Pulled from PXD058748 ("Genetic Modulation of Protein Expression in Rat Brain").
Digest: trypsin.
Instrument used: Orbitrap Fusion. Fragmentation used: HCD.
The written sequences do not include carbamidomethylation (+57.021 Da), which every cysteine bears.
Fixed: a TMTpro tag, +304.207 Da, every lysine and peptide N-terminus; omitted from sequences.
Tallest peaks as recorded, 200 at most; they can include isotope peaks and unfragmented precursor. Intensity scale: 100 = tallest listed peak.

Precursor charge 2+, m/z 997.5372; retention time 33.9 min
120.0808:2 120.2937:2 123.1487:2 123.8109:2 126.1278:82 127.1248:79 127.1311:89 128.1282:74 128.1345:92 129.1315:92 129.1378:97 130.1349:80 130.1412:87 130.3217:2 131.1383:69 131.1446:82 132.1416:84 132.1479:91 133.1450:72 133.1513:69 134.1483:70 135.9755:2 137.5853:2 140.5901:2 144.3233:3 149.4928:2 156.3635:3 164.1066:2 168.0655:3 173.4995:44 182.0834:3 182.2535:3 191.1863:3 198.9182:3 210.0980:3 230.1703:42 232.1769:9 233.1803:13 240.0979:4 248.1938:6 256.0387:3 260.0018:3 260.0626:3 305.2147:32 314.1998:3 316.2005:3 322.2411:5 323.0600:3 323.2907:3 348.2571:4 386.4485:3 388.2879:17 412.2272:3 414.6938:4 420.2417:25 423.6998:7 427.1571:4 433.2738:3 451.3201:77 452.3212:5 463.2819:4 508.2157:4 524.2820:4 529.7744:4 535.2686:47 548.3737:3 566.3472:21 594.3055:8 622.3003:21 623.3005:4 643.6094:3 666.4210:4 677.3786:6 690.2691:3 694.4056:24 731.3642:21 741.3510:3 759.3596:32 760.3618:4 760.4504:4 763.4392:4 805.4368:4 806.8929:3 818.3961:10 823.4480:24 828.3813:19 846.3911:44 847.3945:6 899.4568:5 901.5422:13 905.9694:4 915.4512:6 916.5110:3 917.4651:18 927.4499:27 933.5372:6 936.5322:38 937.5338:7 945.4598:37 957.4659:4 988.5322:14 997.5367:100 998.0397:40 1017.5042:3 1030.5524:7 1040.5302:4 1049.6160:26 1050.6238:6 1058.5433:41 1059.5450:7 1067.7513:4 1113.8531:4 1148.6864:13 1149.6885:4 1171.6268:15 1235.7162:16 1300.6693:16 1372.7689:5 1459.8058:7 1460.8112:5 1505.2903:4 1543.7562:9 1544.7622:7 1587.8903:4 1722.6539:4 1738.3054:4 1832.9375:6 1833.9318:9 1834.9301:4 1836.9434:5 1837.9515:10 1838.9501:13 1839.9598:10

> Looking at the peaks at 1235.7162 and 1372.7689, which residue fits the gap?
Subtraction gives 137.0527, which matches the residue mass of histidine (H) (137.0589).

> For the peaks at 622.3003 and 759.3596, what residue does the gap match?
The residue matching the gap of 137.0593 is histidine (H), residue mass 137.0589.

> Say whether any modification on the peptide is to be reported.
No.

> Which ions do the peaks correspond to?
451.32 y1 +K
566.35 y2 +D
694.41 y3 +Q
823.45 y4 +E
936.53 y5 +L
1049.62 y6 +I
1148.69 y7 +V
1235.72 y8 +S
1372.77 y9 +H
1459.81 y10 +S
420.24 b1 +D
535.27 b2 +D
622.30 b3 +S
759.36 b4 +H
846.39 b5 +S
945.46 b6 +V
1058.54 b7 +I
529.77 b7++
1171.63 b8 +L
1300.67 b9 +E
1543.76 b11 +QD
677.38 y3-NH3
805.44 y4-H2O
741.35 b4-H2O
828.38 b5-H2O
927.45 b6-H2O
1040.53 b7-H2O
594.31 a3
731.36 a4
818.40 a5
917.47 a6
1030.55 a7
988.53 prec-H2O++
997.54 prec++
427.16 internal DSHS
305.21 tag ion
126.13 tag reporter
127.12 tag reporter
127.13 tag reporter
128.13 tag reporter
128.13 tag reporter
129.13 tag reporter
129.14 tag reporter
130.13 tag reporter
130.14 tag reporter
131.14 tag reporter
131.14 tag reporter
132.14 tag reporter
132.15 tag reporter
133.15 tag reporter
133.15 tag reporter
134.15 tag reporter
452.32 y1 M+1
623.30 b3 M+1
760.36 b4 M+1
847.39 b5 M+1
937.53 y5 M+1
998.04 prec++ M+1
1050.62 y6 M+1
1059.55 b7 M+1
1149.69 y7 M+1
1460.81 y10 M+1
1544.76 b11 M+1

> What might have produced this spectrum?
DDSHSVILEQDK
Posterior probability: 0.99

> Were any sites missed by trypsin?
No, none.

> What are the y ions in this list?
y1, y2, y3, y4, y5, y6, y7, y8, y9 and y10.